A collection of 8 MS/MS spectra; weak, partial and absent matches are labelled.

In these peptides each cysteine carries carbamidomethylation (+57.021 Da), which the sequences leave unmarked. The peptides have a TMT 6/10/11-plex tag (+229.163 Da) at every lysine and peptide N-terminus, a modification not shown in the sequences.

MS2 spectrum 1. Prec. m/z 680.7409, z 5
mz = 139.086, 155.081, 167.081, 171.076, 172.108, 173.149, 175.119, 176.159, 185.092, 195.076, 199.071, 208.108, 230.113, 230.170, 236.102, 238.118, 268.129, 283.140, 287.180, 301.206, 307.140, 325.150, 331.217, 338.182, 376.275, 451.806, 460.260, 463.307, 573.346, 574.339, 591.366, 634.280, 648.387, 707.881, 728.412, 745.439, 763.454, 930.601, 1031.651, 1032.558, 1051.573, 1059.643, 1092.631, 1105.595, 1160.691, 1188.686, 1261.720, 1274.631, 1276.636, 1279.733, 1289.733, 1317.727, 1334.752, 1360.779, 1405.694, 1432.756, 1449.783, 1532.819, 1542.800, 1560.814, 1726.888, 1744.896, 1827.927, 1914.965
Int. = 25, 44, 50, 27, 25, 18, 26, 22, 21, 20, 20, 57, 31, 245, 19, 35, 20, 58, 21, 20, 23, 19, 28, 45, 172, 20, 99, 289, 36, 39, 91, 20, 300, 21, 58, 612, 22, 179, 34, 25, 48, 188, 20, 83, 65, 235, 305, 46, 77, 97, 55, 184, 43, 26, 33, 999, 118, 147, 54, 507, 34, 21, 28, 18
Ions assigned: {"y1": 376.275, "y2": 463.307, "y3": 591.366, "y4": 648.387, "y5": 745.439, "b1": 331.217, "b2": 460.260, "b3": 573.346, "b4": 930.601, "b5": 1059.643, "b6": 1188.686, "b7": 1317.727, "b8": 1432.756, "b9": 1560.814, "b11": 1744.896, "y3-NH3": 574.339, "y3-H2O++": 287.180, "y5-NH3": 728.412, "b8-H2O++": 707.881, "b9-H2O": 1542.800, "b11-H2O": 1726.888, "b12-H2O": 1827.927, "b13-H2O": 1914.965, "a5": 1031.651, "a6": 1160.691, "a7": 1289.733, "a9": 1532.819, "internal-PG": 155.081, "internal-PS-H2O": 167.081, "internal-PS": 185.092, "internal-TQ": 230.113, "internal-PGQ": 283.140, "tag ion": 230.170}
Likeliest peptide: TEIKEEEDQPSTSATQSS[Phospho]PAPGQSK
ID confidence: 45%
Alternatives: TEIKEEEDQPSTS[Phospho]ATQSSPAPGQSK, probability 15%; TEIKEEEDQPST[Phospho]SATQSSPAPGQSK, probability 15%; TEIKEEEDQPSTSATQS[Phospho]SPAPGQSK, probability 10%
These differ only in where the modification sits.
Organism: Homo sapiens

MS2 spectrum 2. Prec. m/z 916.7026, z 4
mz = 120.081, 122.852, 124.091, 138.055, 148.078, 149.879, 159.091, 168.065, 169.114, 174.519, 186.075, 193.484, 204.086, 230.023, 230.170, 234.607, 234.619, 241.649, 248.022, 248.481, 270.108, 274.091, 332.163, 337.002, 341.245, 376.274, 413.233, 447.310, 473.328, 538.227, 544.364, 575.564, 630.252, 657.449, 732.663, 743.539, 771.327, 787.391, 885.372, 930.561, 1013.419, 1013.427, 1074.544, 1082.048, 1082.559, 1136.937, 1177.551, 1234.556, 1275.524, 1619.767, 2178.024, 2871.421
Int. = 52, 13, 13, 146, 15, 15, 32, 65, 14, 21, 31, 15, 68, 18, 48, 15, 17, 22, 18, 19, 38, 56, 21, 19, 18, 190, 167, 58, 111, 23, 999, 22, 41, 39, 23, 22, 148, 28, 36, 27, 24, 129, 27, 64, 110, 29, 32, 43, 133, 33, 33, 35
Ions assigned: {"y1": 376.274, "y2": 447.310, "y3": 544.364, "y4": 657.449, "y6": 930.561, "y20++": 1082.048, "b5": 771.327, "b6": 885.372, "b7": 1013.427, "b9": 1275.524, "b3-H3PO4": 413.233, "b6-H3PO4": 787.391, "b9-H3PO4": 1177.551, "internal-PGD": 270.108, "Imm-F": 120.081, "Imm-W": 159.091, "tag ion": 230.170, "y20++ M+1": 1082.559}
Likeliest peptide: GGS[Phospho]PYNQFDIIPGDTLGGHTGPAGDSWLPAK
ID confidence: 90%
Alternatives: none
Chemical formula: C156[13C]8H246N39[15N]2O52P | Organism: Homo sapiens

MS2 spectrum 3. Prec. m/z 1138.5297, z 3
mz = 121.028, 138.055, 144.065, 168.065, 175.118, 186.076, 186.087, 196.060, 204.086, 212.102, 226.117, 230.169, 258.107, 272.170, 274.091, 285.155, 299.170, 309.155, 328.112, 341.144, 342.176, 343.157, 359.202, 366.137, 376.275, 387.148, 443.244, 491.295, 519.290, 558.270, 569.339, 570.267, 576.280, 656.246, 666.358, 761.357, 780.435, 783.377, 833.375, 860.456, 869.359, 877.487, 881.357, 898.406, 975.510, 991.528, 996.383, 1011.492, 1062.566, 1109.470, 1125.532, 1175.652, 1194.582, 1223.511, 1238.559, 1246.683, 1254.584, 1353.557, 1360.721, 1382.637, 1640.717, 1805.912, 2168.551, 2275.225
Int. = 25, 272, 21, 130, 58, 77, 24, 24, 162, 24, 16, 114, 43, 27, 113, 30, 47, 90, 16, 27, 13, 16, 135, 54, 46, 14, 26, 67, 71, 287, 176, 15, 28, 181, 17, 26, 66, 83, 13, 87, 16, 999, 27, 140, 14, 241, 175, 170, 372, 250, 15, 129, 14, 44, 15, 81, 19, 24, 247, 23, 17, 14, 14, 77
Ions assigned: {"y1": 175.118, "y3": 359.202, "y5": 569.339, "y7": 780.435, "y8": 877.487, "y9": 991.528, "y10": 1062.566, "y11": 1175.652, "y12": 1246.683, "y13": 1360.721, "b4": 656.246, "b6": 881.357, "b7": 996.383, "b8": 1109.470, "b9": 1223.511, "y3-NH3": 342.176, "y6-NH3": 666.358, "y8-NH3": 860.456, "b3-H3PO4": 443.244, "b4-H3PO4": 558.270, "b6-H3PO4": 783.377, "b7-H3PO4": 898.406, "b8-H3PO4": 1011.492, "b9-H3PO4": 1125.532, "b10-H3PO4": 1254.584, "b11-H3PO4": 1382.637, "b13-H3PO4": 1640.717, "internal-NA": 186.087, "internal-NP": 212.102, "internal-PQ": 226.117, "internal-EQ": 258.107, "internal-VNA": 285.155, "internal-NAI": 299.170, "internal-NPP": 309.155, "internal-DPQ": 341.144, "internal-EQE": 387.148, "internal-PPNPL": 519.290, "tag ion": 230.169}
Likeliest peptide: SGS[Phospho]DPQDINEQEESEVNAIANPPNPLPSR
ID confidence: 75%
Alternatives: S[Phospho]GSDPQDINEQEESEVNAIANPPNPLPSR, probability 20%
These differ only in where the modification sits.
Organism: Homo sapiens

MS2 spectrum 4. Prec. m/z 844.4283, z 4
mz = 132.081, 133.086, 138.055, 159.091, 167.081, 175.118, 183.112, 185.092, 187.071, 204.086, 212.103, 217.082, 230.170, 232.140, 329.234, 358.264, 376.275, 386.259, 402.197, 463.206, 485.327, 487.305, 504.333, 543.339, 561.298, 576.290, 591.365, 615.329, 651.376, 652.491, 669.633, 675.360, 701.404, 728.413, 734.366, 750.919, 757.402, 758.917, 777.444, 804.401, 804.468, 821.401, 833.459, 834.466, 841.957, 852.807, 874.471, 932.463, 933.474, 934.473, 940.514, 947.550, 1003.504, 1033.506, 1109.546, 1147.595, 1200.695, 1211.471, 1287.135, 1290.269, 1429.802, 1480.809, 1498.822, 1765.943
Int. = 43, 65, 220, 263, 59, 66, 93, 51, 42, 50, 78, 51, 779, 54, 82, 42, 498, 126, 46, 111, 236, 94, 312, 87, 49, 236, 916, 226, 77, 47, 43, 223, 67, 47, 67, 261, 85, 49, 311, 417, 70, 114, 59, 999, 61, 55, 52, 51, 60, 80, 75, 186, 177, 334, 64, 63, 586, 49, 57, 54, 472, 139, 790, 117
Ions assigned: {"y1": 376.275, "y2": 504.333, "y3": 591.365, "y4": 777.444, "y5": 834.466, "y6": 947.550, "b5": 615.329, "b6": 728.413, "b7++": 543.339, "b8": 1200.695, "b9++": 651.376, "b10": 1429.802, "b11++": 758.917, "y1-H2O": 358.264, "y2-NH3": 487.305, "b11-H2O": 1498.822, "b13-H3PO4++": 841.957, "b14-H2O++": 932.463, "internal-SP-H2O": 167.081, "internal-SP": 185.092, "internal-EG": 187.071, "internal-DT": 217.082, "Imm-W": 159.091, "tag ion": 230.170}
Likeliest peptide: GAGAELKDTQSPS[Phospho]TCSEGLLGWSQK
ID confidence: 50%
Alternatives: GAGAELKDTQS[Phospho]PSTCSEGLLGWSQK, probability 35%; GAGAELKDTQSPSTCS[Phospho]EGLLGWSQK, probability 10%; GAGAELKDTQSPST[Phospho]CSEGLLGWSQK, probability 5%
These differ only in where the modification sits.
Organism: Homo sapiens

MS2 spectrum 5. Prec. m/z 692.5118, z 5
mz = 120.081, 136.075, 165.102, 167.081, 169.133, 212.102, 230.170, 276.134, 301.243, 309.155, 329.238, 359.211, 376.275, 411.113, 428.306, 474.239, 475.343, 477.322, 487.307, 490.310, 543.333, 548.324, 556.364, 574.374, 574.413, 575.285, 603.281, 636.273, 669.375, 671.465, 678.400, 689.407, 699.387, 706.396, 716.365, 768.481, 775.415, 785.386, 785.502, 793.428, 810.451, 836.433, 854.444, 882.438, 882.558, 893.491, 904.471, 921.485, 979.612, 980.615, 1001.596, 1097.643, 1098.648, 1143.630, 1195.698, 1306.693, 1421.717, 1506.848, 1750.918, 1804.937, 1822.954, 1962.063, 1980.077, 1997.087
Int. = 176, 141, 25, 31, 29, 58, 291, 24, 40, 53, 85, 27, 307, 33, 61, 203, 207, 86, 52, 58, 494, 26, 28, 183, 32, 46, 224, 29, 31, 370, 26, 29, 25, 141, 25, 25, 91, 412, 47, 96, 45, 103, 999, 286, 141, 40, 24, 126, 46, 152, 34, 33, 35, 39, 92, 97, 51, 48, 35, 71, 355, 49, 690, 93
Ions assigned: {"y1": 376.275, "y2": 477.322, "y3": 574.374, "y9": 1143.630, "y10": 1306.693, "y11": 1421.717, "b1": 329.238, "b2": 428.306, "b3": 543.333, "b4": 706.396, "b5": 793.428, "b6": 921.485, "y3-H2O": 556.364, "b5-H2O": 775.415, "a1": 301.243, "a4": 678.400, "a6": 893.491, "Imm-F": 120.081, "Imm-Y": 136.075, "tag ion": 230.170}
Likeliest peptide: VVDYSQFQES[Phospho]DDADEDYGRDSGPPTK
ID confidence: 90%
Alternatives: none
Chemical formula: C139[13C]8H219N34[15N]2O58P | Organism: Homo sapiens

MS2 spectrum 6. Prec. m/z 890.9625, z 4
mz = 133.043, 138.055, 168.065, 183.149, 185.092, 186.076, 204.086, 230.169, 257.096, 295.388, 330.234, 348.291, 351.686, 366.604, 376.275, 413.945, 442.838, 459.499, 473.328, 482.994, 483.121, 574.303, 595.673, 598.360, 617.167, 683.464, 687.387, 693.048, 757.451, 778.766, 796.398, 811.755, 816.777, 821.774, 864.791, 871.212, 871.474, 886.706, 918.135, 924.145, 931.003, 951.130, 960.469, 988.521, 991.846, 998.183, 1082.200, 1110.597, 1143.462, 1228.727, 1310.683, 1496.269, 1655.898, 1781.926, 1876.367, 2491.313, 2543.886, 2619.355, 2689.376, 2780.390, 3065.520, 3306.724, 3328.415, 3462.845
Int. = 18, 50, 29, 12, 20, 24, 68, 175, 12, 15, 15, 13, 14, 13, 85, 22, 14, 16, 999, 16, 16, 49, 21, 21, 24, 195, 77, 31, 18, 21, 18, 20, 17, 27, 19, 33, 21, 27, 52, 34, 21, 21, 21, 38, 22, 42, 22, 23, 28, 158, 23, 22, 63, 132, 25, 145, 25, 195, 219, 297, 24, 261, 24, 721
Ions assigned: {"y1": 376.275, "y2": 473.328, "y4": 683.464, "b3": 574.303, "b4": 687.387, "b6": 871.474, "b7": 1228.727, "b11": 1655.898, "b19-H3PO4": 2491.313, "b20-H3PO4++": 1310.683, "b21-H3PO4": 2780.390, "a1": 330.234, "parent-NH3++++": 886.706, "internal-PS": 185.092, "Imm-C(cam)": 133.043, "tag ion": 230.169}
Likeliest peptide: QESIPSKPSQDRPPSSS[Phospho]LEECPIPK
ID confidence: 30%
Alternatives: QESIPSKPSQDRPPSS[Phospho]SLEECPIPK, probability 30%; QESIPSKPSQDRPPS[Phospho]SSLEECPIPK, probability 30%
These differ only in where the modification sits.
Organism: Homo sapiens

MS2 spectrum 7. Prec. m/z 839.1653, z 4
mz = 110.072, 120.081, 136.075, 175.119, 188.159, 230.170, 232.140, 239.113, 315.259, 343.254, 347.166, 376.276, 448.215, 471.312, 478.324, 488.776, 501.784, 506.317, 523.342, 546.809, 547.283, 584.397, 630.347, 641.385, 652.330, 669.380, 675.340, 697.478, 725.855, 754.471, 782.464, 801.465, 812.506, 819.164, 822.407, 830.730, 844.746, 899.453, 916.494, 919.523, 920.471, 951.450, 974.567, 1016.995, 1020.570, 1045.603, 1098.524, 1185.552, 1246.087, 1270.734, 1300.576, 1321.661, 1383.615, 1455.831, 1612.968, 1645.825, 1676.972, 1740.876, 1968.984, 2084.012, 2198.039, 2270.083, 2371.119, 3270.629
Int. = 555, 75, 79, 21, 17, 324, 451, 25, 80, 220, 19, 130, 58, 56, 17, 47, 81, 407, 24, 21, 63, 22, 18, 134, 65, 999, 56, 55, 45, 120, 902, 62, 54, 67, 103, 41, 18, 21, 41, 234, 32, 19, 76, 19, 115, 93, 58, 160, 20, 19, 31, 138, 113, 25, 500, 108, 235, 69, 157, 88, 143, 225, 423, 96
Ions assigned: {"y1": 175.119, "y2": 232.140, "y3": 347.166, "y4": 448.215, "y5": 547.283, "y6": 675.340, "y7": 822.407, "y8": 951.450, "y9": 1098.524, "y10": 1185.552, "y11": 1300.576, "y15++": 1016.995, "b1": 343.254, "b2": 506.317, "b3": 669.380, "b4": 782.464, "b5": 919.523, "b6": 1020.570, "b9": 1321.661, "b10++": 725.855, "b17+++": 844.746, "y12-CH4SO": 1383.615, "y13-CH4SO": 1740.876, "y15-CH4SO": 1968.984, "y16-CH4SO": 2084.012, "y18-CH4SO": 2270.083, "y19-CH4SO": 2371.119, "b6-H2O++": 501.784, "b9-H2O++": 652.330, "a1": 315.259, "a2": 478.324, "a3": 641.385, "a4": 754.471, "internal-HT": 239.113, "Imm-H": 110.072, "Imm-F": 120.081, "Imm-Y": 136.075, "tag ion": 230.170}
Likeliest peptide: IYYIHTADDEVKM[Oxidation]DSFEFQVTDGR
ID confidence: 99%
Alternatives: none
Chemical formula: C144[13C]8H227N33[15N]2O48S | Organism: Homo sapiens

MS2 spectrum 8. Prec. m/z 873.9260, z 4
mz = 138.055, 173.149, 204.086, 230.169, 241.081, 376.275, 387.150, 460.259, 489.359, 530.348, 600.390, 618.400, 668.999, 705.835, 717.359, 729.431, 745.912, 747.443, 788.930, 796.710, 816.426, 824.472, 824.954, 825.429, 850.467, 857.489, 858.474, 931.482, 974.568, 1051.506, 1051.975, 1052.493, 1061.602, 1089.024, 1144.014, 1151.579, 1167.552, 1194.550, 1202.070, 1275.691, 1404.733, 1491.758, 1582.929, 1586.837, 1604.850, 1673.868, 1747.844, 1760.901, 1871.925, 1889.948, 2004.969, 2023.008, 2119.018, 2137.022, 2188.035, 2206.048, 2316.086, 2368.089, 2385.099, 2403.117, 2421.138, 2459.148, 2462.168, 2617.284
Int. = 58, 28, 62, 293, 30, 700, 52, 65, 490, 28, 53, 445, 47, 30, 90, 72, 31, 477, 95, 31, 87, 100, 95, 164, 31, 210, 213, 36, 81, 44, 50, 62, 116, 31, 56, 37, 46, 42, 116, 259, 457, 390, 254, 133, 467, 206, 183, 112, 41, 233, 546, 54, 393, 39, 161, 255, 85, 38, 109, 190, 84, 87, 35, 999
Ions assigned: {"y1": 376.275, "y2": 489.359, "y3": 618.400, "y4": 747.443, "y6": 974.568, "y7": 1061.602, "b2": 460.259, "b7": 1275.691, "b8": 1404.733, "b9": 1491.758, "b10": 1604.850, "b14++": 1051.975, "y3-H2O": 600.390, "y4-H2O": 729.431, "y5-H2O": 857.489, "y5-NH3": 858.474, "b10-H2O": 1586.837, "b11-H2O": 1673.868, "b12-H3PO4": 1760.901, "b13-H3PO4": 1889.948, "b14-H3PO4": 2004.969, "b15-H3PO4": 2119.018, "b16-H3PO4": 2206.048, "b17-H3PO4++": 1167.552, "b18-H3PO4": 2421.138, "internal-QEE": 387.150, "tag ion": 230.169}
Likeliest peptide: TESENQKESLSS[Phospho]EDNSQSVQEELK
ID confidence: 55%
Alternatives: TESENQKESLS[Phospho]SEDNSQSVQEELK, probability 35%; TESENQKESLSSEDNS[Phospho]QSVQEELK, probability 10%
These differ only in where the modification sits.
Organism: Homo sapiens

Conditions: The sample under study is from Homo sapiens. Digestion enzyme: trypsin. Acquisition instrument: Q Exactive. These are deconvoluted peaks, so an ion of higher charge, the precursor included, can appear at its 1+ m/z.